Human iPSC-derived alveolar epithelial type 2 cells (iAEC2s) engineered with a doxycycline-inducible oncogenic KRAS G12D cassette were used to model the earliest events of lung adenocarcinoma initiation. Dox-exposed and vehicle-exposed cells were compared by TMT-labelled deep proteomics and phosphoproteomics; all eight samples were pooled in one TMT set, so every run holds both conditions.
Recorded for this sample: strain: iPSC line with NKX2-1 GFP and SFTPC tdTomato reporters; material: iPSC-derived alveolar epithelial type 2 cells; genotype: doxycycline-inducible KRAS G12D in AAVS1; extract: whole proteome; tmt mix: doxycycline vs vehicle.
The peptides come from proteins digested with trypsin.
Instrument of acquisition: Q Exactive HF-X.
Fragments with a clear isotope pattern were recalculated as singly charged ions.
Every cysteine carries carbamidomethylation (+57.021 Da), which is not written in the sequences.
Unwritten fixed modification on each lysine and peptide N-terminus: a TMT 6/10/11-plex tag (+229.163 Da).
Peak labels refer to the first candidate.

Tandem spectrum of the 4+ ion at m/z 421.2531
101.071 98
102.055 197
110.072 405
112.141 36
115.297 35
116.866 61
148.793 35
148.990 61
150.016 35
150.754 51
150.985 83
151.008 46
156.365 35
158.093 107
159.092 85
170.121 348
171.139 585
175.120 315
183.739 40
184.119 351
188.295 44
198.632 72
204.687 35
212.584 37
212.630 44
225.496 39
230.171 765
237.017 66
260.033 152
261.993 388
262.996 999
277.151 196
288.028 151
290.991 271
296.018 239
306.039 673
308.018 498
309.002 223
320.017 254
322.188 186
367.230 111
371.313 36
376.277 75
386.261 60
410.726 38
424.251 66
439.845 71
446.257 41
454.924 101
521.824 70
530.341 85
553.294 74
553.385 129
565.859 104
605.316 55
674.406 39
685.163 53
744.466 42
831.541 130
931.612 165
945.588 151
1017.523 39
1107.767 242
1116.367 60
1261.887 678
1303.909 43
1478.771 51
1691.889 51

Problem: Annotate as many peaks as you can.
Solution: 175.120 is y1, 831.541 is y4, 367.230 is b1, 184.119 is b1(2+), 424.251 is b2, 212.630 is b2(2+), 553.294 is b3, 277.151 is b3(2+), 158.093 is y1-NH3, 101.071 is immonium Q, 102.055 is immonium E, 110.072 is immonium H, 159.092 is immonium W, 230.171 is cleaved tag

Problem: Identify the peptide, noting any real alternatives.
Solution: HGEAQVKIWR
How sure: 98%

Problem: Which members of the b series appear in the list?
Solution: b1, b2 and b3.

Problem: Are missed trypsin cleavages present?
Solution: No cut occurred after K7, so the count is 1.

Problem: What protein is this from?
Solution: Probable phosphoglycerate mutase 4 (PGAM4, Q8N0Y7), residues 107 to 116; it is shared, with other genes numbering 1.